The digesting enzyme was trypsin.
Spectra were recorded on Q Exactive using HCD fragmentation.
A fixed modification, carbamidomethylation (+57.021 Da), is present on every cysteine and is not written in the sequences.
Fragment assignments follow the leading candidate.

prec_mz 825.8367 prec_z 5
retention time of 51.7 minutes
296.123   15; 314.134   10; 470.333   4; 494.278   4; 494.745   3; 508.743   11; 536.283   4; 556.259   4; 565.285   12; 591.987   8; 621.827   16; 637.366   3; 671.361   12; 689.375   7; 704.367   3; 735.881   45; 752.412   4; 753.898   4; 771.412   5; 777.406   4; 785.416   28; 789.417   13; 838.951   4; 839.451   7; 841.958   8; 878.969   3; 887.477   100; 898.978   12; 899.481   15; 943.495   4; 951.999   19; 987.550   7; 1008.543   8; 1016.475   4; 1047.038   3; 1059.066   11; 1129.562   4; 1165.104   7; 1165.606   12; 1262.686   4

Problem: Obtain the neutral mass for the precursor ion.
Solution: 4124.147 Da. Working: subtract the proton mass 1.00728 from the m/z, then multiply by 5.

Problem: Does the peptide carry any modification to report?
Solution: Yes. Mods: deamidation on N1.

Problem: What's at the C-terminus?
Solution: Arginine, symbol R.

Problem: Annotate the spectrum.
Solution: 296.12: PDT-H2O internal, 314.13: PDT internal, 508.74: b9++, 536.28: b5, 556.26: PDTLE internal, 565.29: b10++, 591.99: y16+++, 621.83: b11++, 637.37: y5, 671.36: b12++, 689.38: y12++, 735.88: b13++, 753.90: y13++, 785.42: b14++, 789.42: y14++, 838.95: y15++, 839.45: y15++ isotope, 841.96: b15++, 878.97: y16-NH3++, 887.48: y16++, 898.98: b16++, 899.48: b16++ isotope, 952.00: y17++, 1008.54: y18++, 1016.48: b9, 1047.04: b19-NH3++, 1059.07: y19++, 1129.56: b10, 1165.10: y21++, 1165.61: y21++ isotope

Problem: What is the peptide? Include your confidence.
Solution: N[Deamidated]GLHLVEDHILVEVINPDTLEPVAEGERGELVFTTLR [85%]

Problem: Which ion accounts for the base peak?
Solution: You are looking at y16++ at m/z 887.477, which corresponds to the last 16 residues (PVAEGERGELVFTTLR), charge 2+.